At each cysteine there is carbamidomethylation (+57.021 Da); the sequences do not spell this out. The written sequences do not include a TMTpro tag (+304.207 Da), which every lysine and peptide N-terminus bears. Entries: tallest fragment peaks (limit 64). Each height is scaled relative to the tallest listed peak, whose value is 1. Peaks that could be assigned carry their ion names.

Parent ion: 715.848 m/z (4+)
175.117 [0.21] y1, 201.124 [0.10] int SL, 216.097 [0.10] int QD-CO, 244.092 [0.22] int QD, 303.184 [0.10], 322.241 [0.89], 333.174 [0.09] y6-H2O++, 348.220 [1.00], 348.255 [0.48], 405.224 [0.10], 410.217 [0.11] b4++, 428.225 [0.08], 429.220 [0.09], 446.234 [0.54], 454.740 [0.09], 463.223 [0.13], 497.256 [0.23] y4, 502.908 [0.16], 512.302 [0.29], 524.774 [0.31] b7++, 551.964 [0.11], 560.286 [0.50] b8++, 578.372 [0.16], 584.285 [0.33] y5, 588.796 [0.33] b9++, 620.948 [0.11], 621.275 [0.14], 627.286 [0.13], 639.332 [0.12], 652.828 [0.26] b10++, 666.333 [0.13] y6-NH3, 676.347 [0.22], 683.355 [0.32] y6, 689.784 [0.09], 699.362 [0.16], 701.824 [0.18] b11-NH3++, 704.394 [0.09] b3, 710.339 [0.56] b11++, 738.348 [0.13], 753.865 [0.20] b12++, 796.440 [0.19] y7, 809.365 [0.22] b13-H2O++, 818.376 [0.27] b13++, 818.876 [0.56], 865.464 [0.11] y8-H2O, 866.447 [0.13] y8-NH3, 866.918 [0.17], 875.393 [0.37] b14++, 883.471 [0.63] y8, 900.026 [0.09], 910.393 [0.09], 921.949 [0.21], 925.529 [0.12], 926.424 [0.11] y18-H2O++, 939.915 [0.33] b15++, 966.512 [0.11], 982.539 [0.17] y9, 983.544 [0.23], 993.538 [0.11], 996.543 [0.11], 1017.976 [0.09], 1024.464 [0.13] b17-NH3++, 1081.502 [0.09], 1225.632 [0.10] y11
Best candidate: RQDDATGAGQDSENEVSLVSGHQR
Estimated probability: 0.99
Modified residues: only the fixed ones
Elemental formula: C108[13C]7H187N37[15N]2O46
Calculated mass: 2859.3668 Da
Source protein: Ankyrin-1 (ANK1, P16157)
Residues: 1655-1678
Taxon: Homo sapiens
Neutral mass: 2859.363 Da
Order taken from the database: R1-D3, A5-G7, G21-Q23

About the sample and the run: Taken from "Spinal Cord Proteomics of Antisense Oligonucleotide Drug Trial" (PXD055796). The origin of the sample is Homo sapiens. Recorded for this sample: run type: fraction series; material: spinal cord tissue; extract: high-pH reversed-phase peptide fraction; fraction: 28. Protease: trypsin. Which instrument and fragmentation? Orbitrap Astral and HCD.